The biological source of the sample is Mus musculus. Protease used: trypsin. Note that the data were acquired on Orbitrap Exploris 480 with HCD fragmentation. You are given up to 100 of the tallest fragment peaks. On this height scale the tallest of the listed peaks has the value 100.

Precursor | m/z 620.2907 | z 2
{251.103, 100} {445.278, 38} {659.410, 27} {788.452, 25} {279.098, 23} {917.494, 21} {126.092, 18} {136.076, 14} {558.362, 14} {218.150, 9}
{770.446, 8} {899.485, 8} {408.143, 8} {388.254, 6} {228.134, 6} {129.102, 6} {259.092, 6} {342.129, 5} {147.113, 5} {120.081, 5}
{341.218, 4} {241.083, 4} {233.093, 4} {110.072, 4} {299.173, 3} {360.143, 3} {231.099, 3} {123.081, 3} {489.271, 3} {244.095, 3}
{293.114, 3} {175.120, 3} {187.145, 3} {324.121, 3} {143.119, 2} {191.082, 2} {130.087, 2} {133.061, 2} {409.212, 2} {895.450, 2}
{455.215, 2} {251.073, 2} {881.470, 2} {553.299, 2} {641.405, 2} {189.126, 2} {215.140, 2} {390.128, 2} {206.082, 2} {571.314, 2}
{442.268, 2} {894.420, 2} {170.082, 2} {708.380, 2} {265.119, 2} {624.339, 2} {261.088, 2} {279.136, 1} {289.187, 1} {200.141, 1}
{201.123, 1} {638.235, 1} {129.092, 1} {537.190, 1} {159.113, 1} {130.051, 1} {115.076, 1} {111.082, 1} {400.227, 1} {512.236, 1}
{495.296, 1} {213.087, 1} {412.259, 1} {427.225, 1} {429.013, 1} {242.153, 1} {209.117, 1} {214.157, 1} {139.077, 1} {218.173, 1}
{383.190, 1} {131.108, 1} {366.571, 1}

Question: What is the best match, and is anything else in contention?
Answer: DYEETIGK[Malonyl]AK
ID confidence: almost certain, 99%
Could also be: -

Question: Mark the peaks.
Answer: y(1) = 147.113; y(2) = 218.150; y(4) = 489.271; b(2) = 279.098; b(3) = 408.143; b(4) = 537.190; b(5) = 638.235; y(1)-H2O = 129.102; y(1)-NH3 = 130.087; y(2)-H2O = 200.141; y(2)-NH3 = 201.123; b(2)-H2O = 261.088; b(3)-H2O = 390.128; a(2) = 251.103; int(EET-H2O) = 342.129; int(EET) = 360.143; immonium Y = 136.076

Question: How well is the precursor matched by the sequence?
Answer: The calculated value is m/z 620.2906, and the resulting error is +0.1 ppm.